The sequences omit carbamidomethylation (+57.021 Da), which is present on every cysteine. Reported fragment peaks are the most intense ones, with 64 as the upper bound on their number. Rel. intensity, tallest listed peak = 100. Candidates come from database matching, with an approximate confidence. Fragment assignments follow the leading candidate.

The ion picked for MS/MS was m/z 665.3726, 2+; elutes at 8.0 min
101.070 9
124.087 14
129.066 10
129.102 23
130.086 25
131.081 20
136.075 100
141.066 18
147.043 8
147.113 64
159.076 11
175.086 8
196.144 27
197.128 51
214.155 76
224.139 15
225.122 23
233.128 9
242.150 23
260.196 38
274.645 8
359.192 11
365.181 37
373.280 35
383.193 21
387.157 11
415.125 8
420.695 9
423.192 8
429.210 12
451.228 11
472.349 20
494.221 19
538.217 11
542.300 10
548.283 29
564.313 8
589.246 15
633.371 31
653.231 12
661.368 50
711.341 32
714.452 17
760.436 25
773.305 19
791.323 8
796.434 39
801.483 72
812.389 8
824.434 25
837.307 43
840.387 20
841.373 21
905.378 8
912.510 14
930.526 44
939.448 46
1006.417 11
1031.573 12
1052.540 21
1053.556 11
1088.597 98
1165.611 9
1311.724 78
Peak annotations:
y1	147.113
y2	260.196
y3	373.280
y4	472.349
y6	714.452
y7	801.483
y8	930.526
y9	1031.573
y10	1088.597
b2	242.150
y1-H2O	129.102
y1-NH3	130.086
y8-H2O	912.510
b2-H2O	224.139
b2-NH3	225.122
b4-NH3	383.193
b8-H2O	840.387
b8-NH3	841.373
b9-H2O	939.448
b10-H2O	1052.540
b11-H2O	1165.611
a1	101.070
a2	214.155
GT-CO internal	131.081
GT-H2O internal	141.066
GT internal	159.076
SNQV internal	429.210
Best match: QLGTESNQVLIK (99%)
Modifications: none | Error: +0.5 ppm | Intensity explained: 49% | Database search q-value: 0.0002

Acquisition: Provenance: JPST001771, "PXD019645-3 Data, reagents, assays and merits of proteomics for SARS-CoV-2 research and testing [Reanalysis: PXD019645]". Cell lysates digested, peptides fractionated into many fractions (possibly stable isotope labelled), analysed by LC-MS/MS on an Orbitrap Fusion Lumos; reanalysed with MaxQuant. Recorded for this sample: material: cells. Proteolytic enzyme: trypsin. The experiment used Orbitrap Fusion Lumos as its mass spectrometer.